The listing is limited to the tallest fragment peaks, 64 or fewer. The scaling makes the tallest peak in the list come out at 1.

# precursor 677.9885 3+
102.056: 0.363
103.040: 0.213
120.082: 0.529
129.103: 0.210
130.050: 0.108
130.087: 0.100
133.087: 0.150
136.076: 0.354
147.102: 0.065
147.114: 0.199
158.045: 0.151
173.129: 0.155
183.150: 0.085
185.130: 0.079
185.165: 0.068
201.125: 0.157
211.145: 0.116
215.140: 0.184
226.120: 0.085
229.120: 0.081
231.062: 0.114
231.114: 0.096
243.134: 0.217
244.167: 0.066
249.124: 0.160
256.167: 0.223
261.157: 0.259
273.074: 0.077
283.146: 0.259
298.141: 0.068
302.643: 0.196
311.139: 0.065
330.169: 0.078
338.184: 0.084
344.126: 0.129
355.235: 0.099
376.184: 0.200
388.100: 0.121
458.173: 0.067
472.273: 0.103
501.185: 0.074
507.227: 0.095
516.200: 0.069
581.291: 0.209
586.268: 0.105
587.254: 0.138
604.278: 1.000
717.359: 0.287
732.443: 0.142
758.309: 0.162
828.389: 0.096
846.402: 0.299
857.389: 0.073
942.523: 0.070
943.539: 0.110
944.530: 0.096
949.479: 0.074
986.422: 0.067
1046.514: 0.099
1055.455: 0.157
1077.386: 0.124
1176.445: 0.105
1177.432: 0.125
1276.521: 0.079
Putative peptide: YFGGFGEVESIELPMDNK
Probability correct: 0.99
Formula: C92H134N20O30S
Intensity explained: 65%
Source protein: Heterogeneous nuclear ribonucleoprotein D0 (HNRNPD, Q14103)
Taxon: Homo sapiens
Observed mass: 2030.944 Da
Order not shown by the fragments: Y1-F2, G3-E7, S10-I11
Peak identities: 102.06 = imm(E), 120.08 = imm(F), 129.10 = y1-H2O+, 130.09 = y1-NH3+, 136.08 = imm(Y), 147.11 = y1+, 173.13 = internal SI-CO, 183.15 = internal LP-CO, 201.13 = internal SI, 211.15 = internal LP, 215.14 = internal IE-CO, 229.12 = internal EV, 243.13 = internal IE, 261.16 = y2+, 283.15 = a2+, 302.64 = y5++, 311.14 = b2+, 330.17 = internal ESI, 376.18 = y3+, 458.17 = internal PMDN, 507.23 = y4+, 586.27 = y5-H2O+, 587.25 = y5-NH3+, 604.28 = y5+, 717.36 = y6+, 758.31 = b7+, 828.39 = y7-H2O+, 846.40 = y7+, 857.39 = b8+, 986.42 = b9+, 1046.51 = y9+, 1055.46 = b10-H2O+

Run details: Sample: Homo sapiens. Sample conditions: method: Q Exactive, LC-MS/MS. Fragmentation method: HCD.